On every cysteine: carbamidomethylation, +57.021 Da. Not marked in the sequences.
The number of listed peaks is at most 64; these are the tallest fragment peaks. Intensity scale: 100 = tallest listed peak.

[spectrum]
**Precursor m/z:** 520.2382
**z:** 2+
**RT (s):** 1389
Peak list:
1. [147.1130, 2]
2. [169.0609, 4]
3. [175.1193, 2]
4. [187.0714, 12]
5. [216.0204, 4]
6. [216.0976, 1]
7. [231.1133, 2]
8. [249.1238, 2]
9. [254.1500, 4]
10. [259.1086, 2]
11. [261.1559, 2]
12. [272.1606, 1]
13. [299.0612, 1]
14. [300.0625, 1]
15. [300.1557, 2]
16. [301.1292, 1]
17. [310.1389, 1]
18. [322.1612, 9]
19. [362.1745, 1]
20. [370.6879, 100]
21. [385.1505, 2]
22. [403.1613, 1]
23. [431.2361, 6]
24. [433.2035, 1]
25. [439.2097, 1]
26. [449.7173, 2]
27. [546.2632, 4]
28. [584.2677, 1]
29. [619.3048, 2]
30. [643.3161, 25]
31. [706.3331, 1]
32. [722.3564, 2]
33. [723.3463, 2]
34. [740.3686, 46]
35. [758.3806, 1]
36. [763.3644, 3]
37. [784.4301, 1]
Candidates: {"EFGSVSGDNK": 0.90}
Modifications: none; Calculated mass: 1038.4618 Da; Precursor mass error: +0.0 ppm; Protein: Kinesin light chain (KLC2, A0AAA9S260); Residues: 400-409; Protein's organism: Bos taurus; Neutral mass: 1038.462 Da; Residues whose order the peaks leave open: E1-F2, V5-S6, G7-D8
Fragment ions: {"y1": 147.1130, "a2": 249.1238, "b2-H2O": 259.1086, "y2": 261.1559, "b4-H2O": 403.1613, "y4": 433.2035, "y6": 619.3048, "y7": 706.3331, "y8": 763.3644}

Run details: Taxon: Bos taurus. Recorded for this sample: material: testes parenchyma. The enzyme used for digestion was trypsin. Data were collected with HCD fragmentation on Q Exactive.